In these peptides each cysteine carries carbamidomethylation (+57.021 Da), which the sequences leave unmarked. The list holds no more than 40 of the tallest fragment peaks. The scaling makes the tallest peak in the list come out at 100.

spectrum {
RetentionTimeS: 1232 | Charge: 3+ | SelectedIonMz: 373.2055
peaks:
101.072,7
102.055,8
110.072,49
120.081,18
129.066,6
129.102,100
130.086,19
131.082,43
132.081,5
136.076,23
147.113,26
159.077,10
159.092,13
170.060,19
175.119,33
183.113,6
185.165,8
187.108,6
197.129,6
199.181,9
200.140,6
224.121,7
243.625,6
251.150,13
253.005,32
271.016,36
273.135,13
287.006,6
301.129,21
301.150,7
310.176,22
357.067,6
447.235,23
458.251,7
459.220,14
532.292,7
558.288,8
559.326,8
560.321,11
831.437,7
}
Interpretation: SAKGDVLHYK
Probability: 0.99
Modifications: none
Formula: C50H80N14O15
Mass error: +1.7 ppm
Share of listed intensity explained: 55%
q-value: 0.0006
Annotated peaks: 110.072 (imm H), 129.102 (y(1)-18), 130.086 (y(1)-17), 131.082 (a(2)), 136.076 (imm Y), 147.113 (y(1)), 159.077 (b(2)), 224.121 (y(3)^2+), 301.150 (internal KGD), 310.176 (y(2)), 447.235 (y(3)), 459.220 (b(5)), 558.288 (b(6)), 560.321 (y(4)), 831.437 (y(7))

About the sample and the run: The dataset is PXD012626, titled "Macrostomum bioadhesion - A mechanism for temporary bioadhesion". This sample is of Macrostomum lignano origin. The sample: strain: DV1. Protein digestion was performed with trypsin. Instrument: Q Exactive (fragmentation by HCD).